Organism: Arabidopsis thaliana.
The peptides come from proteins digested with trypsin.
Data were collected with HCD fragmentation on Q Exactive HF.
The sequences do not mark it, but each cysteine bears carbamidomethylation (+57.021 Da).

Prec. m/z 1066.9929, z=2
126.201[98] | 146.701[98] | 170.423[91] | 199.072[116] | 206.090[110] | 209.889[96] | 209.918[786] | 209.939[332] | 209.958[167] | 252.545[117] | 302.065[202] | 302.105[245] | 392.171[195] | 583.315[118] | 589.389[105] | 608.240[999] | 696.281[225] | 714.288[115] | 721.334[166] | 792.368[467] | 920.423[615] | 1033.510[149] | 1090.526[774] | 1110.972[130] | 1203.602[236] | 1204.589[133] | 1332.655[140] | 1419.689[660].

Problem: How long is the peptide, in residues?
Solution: A total of 20 residues.

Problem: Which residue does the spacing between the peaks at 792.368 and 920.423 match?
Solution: Gap: 128.055 | Match: glutamine (Q) | Residue mass: 128.059

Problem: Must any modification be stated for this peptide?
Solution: Negative.

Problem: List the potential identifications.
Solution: EDSEGPVSELGLQAISEGCR
Probability correct: 0.99

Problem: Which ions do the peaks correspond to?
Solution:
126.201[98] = ? | 146.701[98] = ? | 170.423[91] = ? | 199.072[116] = ? | 206.090[110] = ? | 209.889[96] = ? | 209.918[786] = ? | 209.939[332] = ? | 209.958[167] = ? | 252.545[117] = ? | 302.065[202] = ? | 302.105[245] = ? | 392.171[195] = y3 | 583.315[118] = ? | 589.389[105] = ? | 608.240[999] = y5 | 696.281[225] = b7-H2O | 714.288[115] = b7 | 721.334[166] = y6 | 792.368[467] = y7 | 920.423[615] = y8 | 1033.510[149] = y9 | 1090.526[774] = y10 | 1110.972[130] = ? | 1203.602[236] = y11 | 1204.589[133] = ? | 1332.655[140] = y12 | 1419.689[660] = y13.

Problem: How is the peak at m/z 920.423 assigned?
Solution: m/z 920.423 is identified as y8, representing the last 8 residues (QAISEGCR), charge 1+.

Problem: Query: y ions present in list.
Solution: y3, y5, y6, y7, y8, y9, y10, y11, y12 and y13.

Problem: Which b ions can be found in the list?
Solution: b7.

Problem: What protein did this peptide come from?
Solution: Transport inhibitor response 1-like protein (At5g49980, Q9LTX2), residues 399 to 418; number of other genes with the same peptide: 2.